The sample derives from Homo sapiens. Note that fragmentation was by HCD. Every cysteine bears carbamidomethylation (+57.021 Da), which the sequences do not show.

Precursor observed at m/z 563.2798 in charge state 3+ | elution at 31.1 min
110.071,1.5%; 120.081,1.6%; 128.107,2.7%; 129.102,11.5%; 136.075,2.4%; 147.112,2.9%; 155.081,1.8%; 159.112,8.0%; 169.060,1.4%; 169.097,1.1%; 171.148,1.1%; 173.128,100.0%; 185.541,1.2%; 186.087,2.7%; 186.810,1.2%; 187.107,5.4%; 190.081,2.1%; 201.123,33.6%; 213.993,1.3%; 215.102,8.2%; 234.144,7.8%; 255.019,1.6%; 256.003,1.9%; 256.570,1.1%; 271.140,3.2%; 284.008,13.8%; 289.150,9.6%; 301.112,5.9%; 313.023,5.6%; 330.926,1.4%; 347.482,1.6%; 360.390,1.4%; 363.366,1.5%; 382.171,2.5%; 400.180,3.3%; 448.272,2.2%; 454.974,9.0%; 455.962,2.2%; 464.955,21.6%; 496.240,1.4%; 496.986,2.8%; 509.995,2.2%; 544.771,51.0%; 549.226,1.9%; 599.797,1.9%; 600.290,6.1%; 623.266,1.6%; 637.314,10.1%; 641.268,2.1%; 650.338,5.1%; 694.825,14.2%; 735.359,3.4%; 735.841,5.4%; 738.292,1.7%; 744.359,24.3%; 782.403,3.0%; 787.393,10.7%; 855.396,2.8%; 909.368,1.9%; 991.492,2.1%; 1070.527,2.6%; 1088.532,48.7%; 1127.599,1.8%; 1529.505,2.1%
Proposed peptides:
  TVVDGQPGFHSDTLSK, probability 0.99
Modifications: none
Formula: C73H114N20O26
Precursor error: -2.2 ppm
Explained intensity: 76%
Protein: YTH domain-containing family protein 1 (YTHDF1, Q9BYJ9)
Protein's organism: Homo sapiens
Observed mass: 1686.818 Da
Residues the ladder does not order: T1-V2, G5-Q6, G8-F9, S11-D12, T13-L14
Fragment assignments: 173.128 a2 | 544.771 y10++ | 1088.532 y10 | 201.123 b2 | 744.359 y14++ | 694.825 y13++ | 129.102 y1-H2O | 787.393 y7 | 637.314 y12++ | 215.102 internal VD | 234.144 y2 | 600.290 b6 | 301.112 internal DGQ | 187.107 internal VD-CO | 735.841 y14-NH3++ | 650.338 y6 | 735.359 y14-H2O++ | 400.180 internal VDGQ | 147.112 y1 | 186.087 internal GQ | 1070.527 y10-H2O | 448.272 y4 | 991.492 y9 | 641.268 internal PGFHSD | 599.797 y11-H2O++ | 155.081 internal PG | 120.081 immonium F | 110.071 immonium H | 496.240 y9++